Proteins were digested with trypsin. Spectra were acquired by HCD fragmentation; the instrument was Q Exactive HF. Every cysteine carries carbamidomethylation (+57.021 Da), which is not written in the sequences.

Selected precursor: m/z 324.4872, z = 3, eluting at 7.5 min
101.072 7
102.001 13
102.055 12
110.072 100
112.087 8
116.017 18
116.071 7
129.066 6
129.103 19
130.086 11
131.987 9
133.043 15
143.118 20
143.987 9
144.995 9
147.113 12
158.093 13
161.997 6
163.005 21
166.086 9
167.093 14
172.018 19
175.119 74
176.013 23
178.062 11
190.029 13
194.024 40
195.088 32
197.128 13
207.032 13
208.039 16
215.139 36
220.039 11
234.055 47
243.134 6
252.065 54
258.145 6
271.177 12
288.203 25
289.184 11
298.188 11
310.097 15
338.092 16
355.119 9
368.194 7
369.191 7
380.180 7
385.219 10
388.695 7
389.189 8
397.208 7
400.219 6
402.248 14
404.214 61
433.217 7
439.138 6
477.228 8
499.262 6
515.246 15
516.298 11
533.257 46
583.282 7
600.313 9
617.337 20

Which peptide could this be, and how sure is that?
* CGHTNNLR 99%

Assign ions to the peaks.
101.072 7 unknown
102.001 13 unknown
102.055 12 unknown
110.072 100 imm(H)
112.087 8 imm(R-NH3)
116.017 18 unknown
116.071 7 unknown
129.066 6 unknown
129.103 19 unknown
130.086 11 unknown
131.987 9 unknown
133.043 15 a1
143.118 20 unknown
143.987 9 unknown
144.995 9 unknown
147.113 12 unknown
158.093 13 y1-NH3
161.997 6 unknown
163.005 21 unknown
166.086 9 unknown
167.093 14 unknown
172.018 19 unknown
175.119 74 y1
176.013 23 unknown
178.062 11 b3++
190.029 13 unknown
194.024 40 unknown
195.088 32 unknown
197.128 13 unknown
207.032 13 unknown
208.039 16 unknown
215.139 36 unknown
220.039 11 unknown
234.055 47 unknown
243.134 6 unknown
252.065 54 unknown
258.145 6 unknown
271.177 12 y2-NH3
288.203 25 y2
289.184 11 unknown
298.188 11 unknown
310.097 15 unknown
338.092 16 unknown
355.119 9 b3
368.194 7 unknown
369.191 7 y6-NH3++
380.180 7 unknown
385.219 10 y3-NH3
388.695 7 unknown
389.189 8 unknown
397.208 7 y7-H2O++
400.219 6 unknown
402.248 14 y3
404.214 61 unknown
433.217 7 unknown
439.138 6 unknown
477.228 8 unknown
499.262 6 y4-NH3
515.246 15 unknown
516.298 11 unknown
533.257 46 unknown
583.282 7 unknown
600.313 9 y5-NH3
617.337 20 y5

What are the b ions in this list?
b3.

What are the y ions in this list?
y1, y2, y3 and y5.

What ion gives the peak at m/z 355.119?
Peak at m/z 355.119, assigned b3: the first 3 residues (CGH), charge 1+.

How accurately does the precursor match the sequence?
Against the calculated m/z of 324.4874, the error is -0.5 ppm.